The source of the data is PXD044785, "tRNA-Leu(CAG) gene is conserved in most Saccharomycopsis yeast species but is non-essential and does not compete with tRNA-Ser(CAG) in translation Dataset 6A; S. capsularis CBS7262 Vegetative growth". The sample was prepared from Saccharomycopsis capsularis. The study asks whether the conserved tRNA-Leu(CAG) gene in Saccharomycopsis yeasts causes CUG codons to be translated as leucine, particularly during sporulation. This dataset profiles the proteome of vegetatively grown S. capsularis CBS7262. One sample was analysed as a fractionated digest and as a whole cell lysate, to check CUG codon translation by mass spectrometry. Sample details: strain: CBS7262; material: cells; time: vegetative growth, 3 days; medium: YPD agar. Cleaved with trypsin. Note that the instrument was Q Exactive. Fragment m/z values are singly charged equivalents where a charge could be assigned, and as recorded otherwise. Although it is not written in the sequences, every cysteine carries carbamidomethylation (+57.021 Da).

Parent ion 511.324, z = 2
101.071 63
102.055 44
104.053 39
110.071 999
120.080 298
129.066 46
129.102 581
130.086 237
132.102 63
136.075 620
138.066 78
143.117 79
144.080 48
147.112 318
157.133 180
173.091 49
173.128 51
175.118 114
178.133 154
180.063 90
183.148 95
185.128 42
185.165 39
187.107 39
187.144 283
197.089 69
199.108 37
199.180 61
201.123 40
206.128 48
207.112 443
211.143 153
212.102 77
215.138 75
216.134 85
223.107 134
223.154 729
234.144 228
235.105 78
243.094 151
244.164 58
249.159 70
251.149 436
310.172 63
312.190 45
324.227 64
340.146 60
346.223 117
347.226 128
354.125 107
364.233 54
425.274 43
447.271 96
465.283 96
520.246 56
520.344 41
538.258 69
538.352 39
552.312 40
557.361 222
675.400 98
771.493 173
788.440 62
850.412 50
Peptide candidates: {"HLLTPLLSK": "99%"}
Modified residues: none | Formula: C48H84N12O12 | Calculated monoisotopic mass: 1020.6332 Da | Cleavages seen: 6 of 8 | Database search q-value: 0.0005
Assigned peaks:
101.071 63 unassigned
102.055 44 unassigned
104.053 39 unassigned
110.071 999 immonium H
120.080 298 unassigned
129.066 46 unassigned
129.102 581 y1-H2O
130.086 237 y1-NH3
132.102 63 unassigned
136.075 620 unassigned
138.066 78 unassigned
143.117 79 unassigned
144.080 48 unassigned
147.112 318 y1
157.133 180 unassigned
173.091 49 unassigned
173.128 51 int. LS-CO
175.118 114 unassigned
178.133 154 unassigned
180.063 90 unassigned
183.148 95 int. PL-CO
185.128 42 unassigned
185.165 39 unassigned
187.107 39 unassigned
187.144 283 int. LT-CO
197.089 69 unassigned
199.108 37 int. TP
199.180 61 unassigned
201.123 40 int. LS
206.128 48 unassigned
207.112 443 unassigned
211.143 153 int. PL
212.102 77 unassigned
215.138 75 int. LT
216.134 85 y2-H2O
223.107 134 unassigned
223.154 729 a2
234.144 228 y2
235.105 78 unassigned
243.094 151 unassigned
244.164 58 unassigned
249.159 70 unassigned
251.149 436 b2
310.172 63 unassigned
312.190 45 int. LTP
324.227 64 int. PLL
340.146 60 unassigned
346.223 117 b3-H2O
347.226 128 y3
354.125 107 unassigned
364.233 54 b3
425.274 43 int. LLTP
447.271 96 b4-H2O
465.283 96 b4
520.246 56 unassigned
520.344 41 unassigned
538.258 69 unassigned
538.352 39 unassigned
552.312 40 unassigned
557.361 222 y5
675.400 98 unassigned
771.493 173 y7
788.440 62 unassigned
850.412 50 unassigned